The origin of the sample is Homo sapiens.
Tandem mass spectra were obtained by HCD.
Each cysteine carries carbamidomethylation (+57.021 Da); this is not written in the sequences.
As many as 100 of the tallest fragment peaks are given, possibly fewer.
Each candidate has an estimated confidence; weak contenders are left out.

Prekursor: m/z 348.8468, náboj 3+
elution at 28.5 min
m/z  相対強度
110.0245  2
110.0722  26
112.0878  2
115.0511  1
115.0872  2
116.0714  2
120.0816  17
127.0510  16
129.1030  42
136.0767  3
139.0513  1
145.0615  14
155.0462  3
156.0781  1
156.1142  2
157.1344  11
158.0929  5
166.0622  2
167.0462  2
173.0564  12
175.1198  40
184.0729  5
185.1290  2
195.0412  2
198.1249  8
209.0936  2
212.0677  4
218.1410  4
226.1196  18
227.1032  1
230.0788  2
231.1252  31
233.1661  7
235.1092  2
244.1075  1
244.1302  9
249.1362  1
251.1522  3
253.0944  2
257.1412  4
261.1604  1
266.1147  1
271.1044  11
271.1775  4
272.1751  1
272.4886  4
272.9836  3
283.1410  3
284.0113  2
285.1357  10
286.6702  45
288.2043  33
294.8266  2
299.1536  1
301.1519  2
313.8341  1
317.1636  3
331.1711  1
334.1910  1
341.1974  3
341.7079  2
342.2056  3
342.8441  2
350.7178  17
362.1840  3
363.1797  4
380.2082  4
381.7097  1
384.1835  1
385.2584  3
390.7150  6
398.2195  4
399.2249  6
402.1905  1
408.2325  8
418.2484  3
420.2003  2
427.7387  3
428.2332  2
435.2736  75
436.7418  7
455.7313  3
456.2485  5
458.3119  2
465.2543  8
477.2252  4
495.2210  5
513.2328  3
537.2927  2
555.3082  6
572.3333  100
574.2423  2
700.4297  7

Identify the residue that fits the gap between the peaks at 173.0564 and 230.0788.
The separation is 57.0224, consistent with glycine (G) at residue mass 57.0215.

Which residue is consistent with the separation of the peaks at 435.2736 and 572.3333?
The step is 137.0597; histidine (H) has residue mass 137.0589 and matches it.

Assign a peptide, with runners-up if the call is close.
* DGGN[Deamidated]KHFLR, probability 99%

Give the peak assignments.
imm. H at 110.0722, imm. R-NH3 at 112.0878, internal GG at 115.0511, imm. F at 120.0816, a2+ at 145.0615, b2-H2O+ at 155.0462, y1-NH3+ at 158.0929, b2+ at 173.0564, y1+ at 175.1198, b3-H2O+ at 212.0677, y3++ at 218.1410, b3+ at 230.0788, internal FL-CO at 233.1661, internal N[Deamidated]K at 244.1302, internal HF-CO at 257.1412, internal FL at 261.1604, y2-NH3+ at 271.1775, y6+++ at 272.4886, internal HF at 285.1357, y4++ at 286.6702, y2+ at 288.2043, internal GN[Deamidated]K at 301.1519, y5-NH3++ at 342.2056, precursor-H2O+++ at 342.8441, y5++ at 350.7178, internal HFL at 398.2195, y6++ at 408.2325, y3-NH3+ at 418.2484, y7-NH3++ at 428.2332, y3+ at 435.2736, y7++ at 436.7418, y8++ at 465.2543, y4-NH3+ at 555.3082, y4+ at 572.3333, y5+ at 700.4297